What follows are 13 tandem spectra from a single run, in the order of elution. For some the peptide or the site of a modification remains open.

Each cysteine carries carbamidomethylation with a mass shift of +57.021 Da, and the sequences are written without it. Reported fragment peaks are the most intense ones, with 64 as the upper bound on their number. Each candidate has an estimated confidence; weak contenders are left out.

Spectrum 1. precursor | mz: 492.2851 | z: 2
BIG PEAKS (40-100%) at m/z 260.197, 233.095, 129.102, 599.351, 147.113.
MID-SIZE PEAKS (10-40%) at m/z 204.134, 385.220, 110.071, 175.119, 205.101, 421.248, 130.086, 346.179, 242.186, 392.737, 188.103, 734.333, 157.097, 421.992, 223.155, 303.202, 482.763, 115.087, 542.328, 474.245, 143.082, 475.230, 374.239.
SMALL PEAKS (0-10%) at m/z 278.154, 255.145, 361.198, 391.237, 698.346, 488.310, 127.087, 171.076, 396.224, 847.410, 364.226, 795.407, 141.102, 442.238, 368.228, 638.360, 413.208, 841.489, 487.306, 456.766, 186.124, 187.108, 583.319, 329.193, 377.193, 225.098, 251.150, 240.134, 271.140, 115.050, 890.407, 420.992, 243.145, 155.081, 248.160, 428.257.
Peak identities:
ion	m/z
y1+	147.113
y2+	204.134
y3+	303.202
y4+	374.239
y6+	542.328
y7+	599.351
y8+	841.489
y8++	421.248
y9++	456.766
b2+	143.082
b3+	385.220
b4+	442.238
y1-H2O+	129.102
y1-NH3+	130.086
y2-H2O+	186.124
y2-NH3+	187.108
a2+	115.087
internal PAA	240.134
internal PAAVG	396.224
Peptide: AAK(gg)GPAAVGK (0.99)
PTMs: a diglycine remnant of ubiquitin on K3
Share of listed intensity explained: 39%
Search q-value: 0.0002

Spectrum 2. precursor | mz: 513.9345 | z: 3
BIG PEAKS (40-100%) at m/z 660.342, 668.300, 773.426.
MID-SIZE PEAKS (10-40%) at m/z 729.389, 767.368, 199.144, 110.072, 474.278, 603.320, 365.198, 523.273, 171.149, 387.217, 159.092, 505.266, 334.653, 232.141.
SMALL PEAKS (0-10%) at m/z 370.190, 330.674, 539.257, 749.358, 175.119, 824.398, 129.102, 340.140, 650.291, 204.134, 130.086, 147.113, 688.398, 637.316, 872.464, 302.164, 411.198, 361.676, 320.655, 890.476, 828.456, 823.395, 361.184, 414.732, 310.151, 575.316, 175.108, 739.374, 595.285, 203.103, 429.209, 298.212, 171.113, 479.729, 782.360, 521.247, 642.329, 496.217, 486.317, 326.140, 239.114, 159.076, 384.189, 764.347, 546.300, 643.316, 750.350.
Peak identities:
ion	m/z
y1+	175.119
y2+	232.141
y3+	474.278
y4+	603.320
y4++	302.164
y5+	660.342
y5++	330.674
y6+	773.426
y6++	387.217
b3+	310.151
b4+	411.198
b5+	539.257
b6+	668.300
b6++	334.653
b7+	767.368
b7++	384.189
y5-H2O+	642.329
y5-NH3+	643.316
b5-H2O+	521.247
b6-H2O+	650.291
b6-NH3++	326.140
b7-H2O+	749.358
a7+	739.374
internal LG	171.113
internal TH	239.114
internal GEK(gg)	429.209
internal HTQE	496.217
Imm-H	110.072
Peptide: ATHTQEVLGEK(gg)GR (0.99)
PTMs: a diglycine remnant of ubiquitin on K11
Share of listed intensity explained: 60%
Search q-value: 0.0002

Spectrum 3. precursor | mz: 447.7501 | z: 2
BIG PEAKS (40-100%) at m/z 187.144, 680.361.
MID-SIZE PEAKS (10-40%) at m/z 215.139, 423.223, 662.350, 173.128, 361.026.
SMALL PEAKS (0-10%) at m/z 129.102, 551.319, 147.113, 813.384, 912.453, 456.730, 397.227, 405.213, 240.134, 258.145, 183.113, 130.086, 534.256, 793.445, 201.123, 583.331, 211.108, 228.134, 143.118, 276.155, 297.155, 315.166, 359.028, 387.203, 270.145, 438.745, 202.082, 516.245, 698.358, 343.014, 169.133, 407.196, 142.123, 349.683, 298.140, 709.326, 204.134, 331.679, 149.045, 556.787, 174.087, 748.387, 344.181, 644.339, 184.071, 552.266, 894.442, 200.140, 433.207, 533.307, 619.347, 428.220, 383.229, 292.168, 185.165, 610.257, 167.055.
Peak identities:
ion	m/z
y1+	147.113
y2+	276.155
y3+	423.223
y4+	551.319
y5+	680.361
y6+	793.445
y6++	397.227
b2+	215.139
b3+	344.181
b5+	619.347
b6+	748.387
y1-H2O+	129.102
y1-NH3+	130.086
y2-H2O+	258.145
y3-H2O+	405.213
y4-H2O+	533.307
y5-H2O+	662.350
y5-H2O++	331.679
a2+	187.144
p-H2O++	438.745
internal EKFE	534.256
Peptide: TLEKFEK (0.50) / TIEKFEK (0.50)

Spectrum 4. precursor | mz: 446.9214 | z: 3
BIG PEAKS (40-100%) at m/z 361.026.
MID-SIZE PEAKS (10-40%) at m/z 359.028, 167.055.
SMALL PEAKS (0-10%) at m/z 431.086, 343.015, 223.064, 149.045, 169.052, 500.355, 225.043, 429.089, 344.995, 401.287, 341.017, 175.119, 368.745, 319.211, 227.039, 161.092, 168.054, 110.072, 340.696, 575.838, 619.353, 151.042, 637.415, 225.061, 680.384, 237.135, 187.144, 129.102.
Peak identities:
ion	m/z
y1+	175.119
y3+	401.287
y4+	500.355
y5+	637.415
y5++	319.211
y6++	368.745
y10++	575.838
y11++	619.353
a2+	161.092
Imm-H	110.072
Peptide: TSGNKDVHVILR (0.90)
PTMs: none
Share of listed intensity explained: 9%
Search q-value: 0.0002

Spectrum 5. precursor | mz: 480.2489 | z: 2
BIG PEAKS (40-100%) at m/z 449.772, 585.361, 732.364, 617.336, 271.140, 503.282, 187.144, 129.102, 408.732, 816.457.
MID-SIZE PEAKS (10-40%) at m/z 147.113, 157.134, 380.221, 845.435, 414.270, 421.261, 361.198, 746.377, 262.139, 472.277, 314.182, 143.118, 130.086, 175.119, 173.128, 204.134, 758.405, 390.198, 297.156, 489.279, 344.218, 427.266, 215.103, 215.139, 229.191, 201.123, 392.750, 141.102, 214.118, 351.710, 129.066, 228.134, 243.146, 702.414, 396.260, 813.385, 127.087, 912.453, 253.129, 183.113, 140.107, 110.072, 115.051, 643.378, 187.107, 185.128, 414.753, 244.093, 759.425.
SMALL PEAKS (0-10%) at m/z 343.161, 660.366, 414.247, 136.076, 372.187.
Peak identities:
ion	m/z
y1+	175.119
y4+	489.279
y6+	617.336
y7+	732.364
b2+	129.066
b3+	228.134
b4+	343.161
Peptide: GAVDGALNSR (0.90)
PTMs: none
Share of listed intensity explained: 13%
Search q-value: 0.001

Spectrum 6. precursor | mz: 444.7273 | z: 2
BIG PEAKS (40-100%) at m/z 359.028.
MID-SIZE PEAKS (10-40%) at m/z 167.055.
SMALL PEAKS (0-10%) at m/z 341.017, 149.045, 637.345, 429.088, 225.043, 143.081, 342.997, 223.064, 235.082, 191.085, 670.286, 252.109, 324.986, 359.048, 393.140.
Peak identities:
ion	m/z
y5+	637.345
b2+	252.109
b2-NH3+	235.082
Peptide: NHPFFAR (0.60)

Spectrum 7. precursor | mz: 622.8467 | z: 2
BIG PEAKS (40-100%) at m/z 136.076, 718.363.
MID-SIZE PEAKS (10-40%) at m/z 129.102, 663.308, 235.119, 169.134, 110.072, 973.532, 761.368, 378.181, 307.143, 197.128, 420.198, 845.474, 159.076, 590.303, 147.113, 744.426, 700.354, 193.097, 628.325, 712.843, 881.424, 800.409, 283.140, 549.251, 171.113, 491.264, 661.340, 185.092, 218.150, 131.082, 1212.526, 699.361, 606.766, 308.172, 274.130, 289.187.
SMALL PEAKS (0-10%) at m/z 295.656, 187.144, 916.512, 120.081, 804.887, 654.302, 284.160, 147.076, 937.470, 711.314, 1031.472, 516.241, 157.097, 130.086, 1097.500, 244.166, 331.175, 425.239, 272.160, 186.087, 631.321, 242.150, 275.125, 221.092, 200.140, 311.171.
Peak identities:
ion	m/z
y2+	218.150
y3+	289.187
y8+	744.426
y9+	845.474
y10+	916.512
y11+	973.532
b2+	159.076
b3+	272.160
y2-H2O+	200.140
b4-H2O+	311.171
a2+	131.082
a3+	244.166
Peptide: SALGATGGVEIAKA (0.99)
PTMs: none
Share of listed intensity explained: 16%
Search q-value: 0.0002

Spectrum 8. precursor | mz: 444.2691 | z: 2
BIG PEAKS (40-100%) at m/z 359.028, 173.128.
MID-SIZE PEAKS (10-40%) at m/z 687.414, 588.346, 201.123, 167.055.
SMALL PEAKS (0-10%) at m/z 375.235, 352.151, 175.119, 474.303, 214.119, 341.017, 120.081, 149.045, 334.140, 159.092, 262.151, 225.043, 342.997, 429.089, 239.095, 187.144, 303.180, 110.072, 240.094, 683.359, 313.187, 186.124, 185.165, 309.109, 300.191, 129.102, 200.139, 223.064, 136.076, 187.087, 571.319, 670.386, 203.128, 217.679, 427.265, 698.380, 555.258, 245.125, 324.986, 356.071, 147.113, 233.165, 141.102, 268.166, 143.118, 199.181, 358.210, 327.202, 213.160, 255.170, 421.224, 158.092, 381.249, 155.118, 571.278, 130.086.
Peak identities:
ion	m/z
y1+	175.119
y2+	262.151
y3+	375.235
y4+	474.303
y5+	588.346
y6+	687.414
b2+	201.123
b3+	300.191
y1-NH3+	158.092
y2-NH3+	245.125
y3-NH3+	358.210
y5-NH3+	571.319
y6-NH3+	670.386
a2+	173.128
internal LV-CO	185.165
internal VN-CO	186.124
internal LV	213.160
internal VN	214.119
internal VNV	313.187
internal LVN	327.202
Peptide: SLVNVLSR (0.99)
PTMs: none
Share of listed intensity explained: 44%
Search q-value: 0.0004

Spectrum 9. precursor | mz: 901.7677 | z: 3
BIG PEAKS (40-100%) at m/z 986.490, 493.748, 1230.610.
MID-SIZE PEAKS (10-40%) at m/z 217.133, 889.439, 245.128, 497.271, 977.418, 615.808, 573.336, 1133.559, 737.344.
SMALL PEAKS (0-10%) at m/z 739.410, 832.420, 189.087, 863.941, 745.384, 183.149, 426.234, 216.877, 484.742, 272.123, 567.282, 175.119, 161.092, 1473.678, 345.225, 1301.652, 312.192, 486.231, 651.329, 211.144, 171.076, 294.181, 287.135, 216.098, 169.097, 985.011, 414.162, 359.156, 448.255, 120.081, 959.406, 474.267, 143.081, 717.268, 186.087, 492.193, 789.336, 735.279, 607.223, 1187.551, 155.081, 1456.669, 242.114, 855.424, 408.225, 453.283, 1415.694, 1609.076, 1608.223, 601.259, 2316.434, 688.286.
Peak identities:
ion	m/z
y1+	175.119
y3+	345.225
y4+	474.267
y5+	573.336
y7+	745.384
y8+	832.420
y9+	889.439
y10+	986.490
y10++	493.748
y11+	1133.559
y11++	567.282
y12+	1230.610
y12++	615.808
y13+	1301.652
y13++	651.329
y14+	1415.694
y17++	863.941
y18++	985.011
b2+	189.087
b5+	492.193
b6+	607.223
b7+	735.279
b8+	977.418
b10+	1187.551
b13+	1473.678
b13++	737.344
y10-H2O++	484.742
y17-NH3++	855.424
b2-H2O+	171.076
b3-H2O+	272.123
b4-H2O+	359.156
b7-H2O+	717.268
b8-H2O+	959.406
a2+	161.092
internal PG	155.081
internal AP	169.097
internal PL-CO	183.149
internal NA	186.087
internal PL	211.144
internal TN	216.098
internal PF-CO	217.133
internal PGS	242.114
internal PF	245.128
internal TNA	287.135
internal PLT-H2O	294.181
internal PLT	312.192
internal PGSGD	414.162
internal PLTN	426.234
internal K(gg)PL	453.283
internal DQK(gg)	486.231
internal PLTNA	497.271
internal DDQK(gg)	601.259
Imm-F	120.081
Peptide: TSTSDDQK(gg)PLTNAPFPGSGDVEAVR (0.99)
PTMs: a diglycine remnant of ubiquitin on K8
Share of listed intensity explained: 93%
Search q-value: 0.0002

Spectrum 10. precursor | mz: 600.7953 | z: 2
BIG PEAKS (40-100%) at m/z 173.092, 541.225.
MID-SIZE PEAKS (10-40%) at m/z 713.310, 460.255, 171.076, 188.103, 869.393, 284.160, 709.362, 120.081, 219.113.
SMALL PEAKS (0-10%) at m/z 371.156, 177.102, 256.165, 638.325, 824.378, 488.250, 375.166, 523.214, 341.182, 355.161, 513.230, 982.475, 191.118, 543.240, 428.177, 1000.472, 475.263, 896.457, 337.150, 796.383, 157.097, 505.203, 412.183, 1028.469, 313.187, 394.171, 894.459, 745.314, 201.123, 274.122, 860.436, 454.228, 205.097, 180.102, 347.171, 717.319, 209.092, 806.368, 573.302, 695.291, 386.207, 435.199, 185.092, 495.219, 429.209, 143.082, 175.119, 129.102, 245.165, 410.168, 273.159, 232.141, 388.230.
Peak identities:
ion	m/z
y1+	175.119
y2+	232.141
y4+	388.230
y5+	475.263
y6+	638.325
y7+	709.362
y8+	869.393
y8++	435.199
y9+	982.475
b2+	219.113
a2+	191.118
Imm-F	120.081
Peptide: FALCAYSGVGR (0.99)
PTMs: only the fixed ones
Share of listed intensity explained: 16%
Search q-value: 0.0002

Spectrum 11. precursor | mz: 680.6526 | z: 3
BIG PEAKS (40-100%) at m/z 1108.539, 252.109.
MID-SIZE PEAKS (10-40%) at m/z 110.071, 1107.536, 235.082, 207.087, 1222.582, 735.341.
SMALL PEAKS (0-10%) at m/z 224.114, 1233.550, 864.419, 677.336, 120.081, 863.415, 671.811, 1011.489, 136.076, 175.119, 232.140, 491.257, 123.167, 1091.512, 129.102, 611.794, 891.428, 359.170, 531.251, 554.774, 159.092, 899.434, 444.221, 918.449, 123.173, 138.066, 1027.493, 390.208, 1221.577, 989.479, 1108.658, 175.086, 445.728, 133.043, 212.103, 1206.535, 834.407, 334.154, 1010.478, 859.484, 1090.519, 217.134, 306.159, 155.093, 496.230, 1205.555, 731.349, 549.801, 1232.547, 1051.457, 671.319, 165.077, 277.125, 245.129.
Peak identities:
ion	m/z
y1+	175.119
y2+	232.140
y4+	444.221
y5+	531.251
y7+	735.341
y8+	834.407
y9+	891.428
y10+	1051.457
b9+	918.449
b10+	989.479
b12+	1206.535
y7-H2O++	359.170
b5-H2O+	496.230
Imm-H	110.071
Imm-F	120.081
Imm-C(cam)	133.043
Imm-Y	136.076
Peptide: FAGHTIAGYACGVGFSPDGR (0.90)
PTMs: only the fixed ones
Share of listed intensity explained: 19%
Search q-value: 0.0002

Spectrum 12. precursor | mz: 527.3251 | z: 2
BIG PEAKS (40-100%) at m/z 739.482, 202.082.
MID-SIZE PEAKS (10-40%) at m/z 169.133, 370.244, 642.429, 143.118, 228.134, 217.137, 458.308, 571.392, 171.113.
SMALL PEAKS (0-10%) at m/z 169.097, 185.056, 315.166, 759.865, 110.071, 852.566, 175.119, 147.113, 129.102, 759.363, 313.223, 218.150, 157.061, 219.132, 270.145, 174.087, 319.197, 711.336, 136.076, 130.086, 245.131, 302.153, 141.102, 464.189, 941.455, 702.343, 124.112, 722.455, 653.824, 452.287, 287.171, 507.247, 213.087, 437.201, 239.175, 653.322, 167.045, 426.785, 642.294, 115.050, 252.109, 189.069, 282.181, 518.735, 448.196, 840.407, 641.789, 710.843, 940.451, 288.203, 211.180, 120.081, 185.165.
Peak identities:
ion	m/z
y1+	175.119
y2+	288.203
y4+	458.308
y5+	571.392
y6+	642.429
y7+	739.482
y7++	370.244
y8+	852.566
y8++	426.785
b2+	202.082
b3+	315.166
y7-NH3+	722.455
b2-NH3+	185.056
a2+	174.087
a3+	287.171
internal PA-CO	141.102
internal IG-CO	143.118
internal PA	169.097
internal IG	171.113
internal NL	228.134
internal LPA	282.181
internal PAIGI	452.287
Peptide: SNLPAIGIIR (0.99)
PTMs: none
Share of listed intensity explained: 67%
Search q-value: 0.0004

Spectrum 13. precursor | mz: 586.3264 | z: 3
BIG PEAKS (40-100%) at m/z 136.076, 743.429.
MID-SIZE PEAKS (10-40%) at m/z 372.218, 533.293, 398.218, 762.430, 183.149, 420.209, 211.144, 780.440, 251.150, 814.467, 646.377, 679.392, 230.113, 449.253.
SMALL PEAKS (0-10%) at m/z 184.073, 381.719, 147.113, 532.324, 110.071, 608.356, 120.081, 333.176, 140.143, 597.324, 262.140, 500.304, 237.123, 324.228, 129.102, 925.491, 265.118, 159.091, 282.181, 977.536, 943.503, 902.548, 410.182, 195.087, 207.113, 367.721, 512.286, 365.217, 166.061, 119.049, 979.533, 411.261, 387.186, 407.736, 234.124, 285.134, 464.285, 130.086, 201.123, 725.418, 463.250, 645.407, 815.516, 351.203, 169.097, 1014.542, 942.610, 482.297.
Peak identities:
ion	m/z
y1+	147.113
y2+	262.140
y3+	333.176
y4+	420.209
y5+	533.293
y6+	646.377
y7+	743.429
y7++	372.218
y8+	814.467
y8++	407.736
y9+	977.536
b2+	251.150
b3+	398.218
b5+	608.356
b6+	679.392
b7+	780.440
b8+	943.503
b9+	1014.542
y1-H2O+	129.102
y1-NH3+	130.086
y7-H2O+	725.418
b7-H2O+	762.430
b7-H2O++	381.719
b8-H2O+	925.491
b8-H2O++	463.250
internal AP	169.097
internal PL-CO	183.149
internal LS	201.123
internal PL	211.144
internal TY-CO	237.123
internal TY	265.118
internal PLA	282.181
internal HF	285.134
internal PIL	324.228
internal LSAD	387.186
internal PILS	411.261
internal PILSA	482.297
internal PILSAD	597.324
Imm-H	110.071
Imm-F	120.081
Imm-Y	136.076
Peptide: IHFPLATYAPILSADK (0.99)
PTMs: none
Share of listed intensity explained: 83%
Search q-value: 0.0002

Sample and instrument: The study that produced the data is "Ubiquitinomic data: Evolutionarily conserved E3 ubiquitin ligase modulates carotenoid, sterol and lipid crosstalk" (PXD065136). Organism(s): Phaffia rhodozyma. Conditions of this sample: strain: CBS 6938; genotype: wild type; material: cells; time: 12 h culture; extract: K-ε-GG ubiquitin remnant peptide enrichment. For digestion, trypsin was used. For these measurements the instrument was Q Exactive HF-X and fragmentation was done by HCD.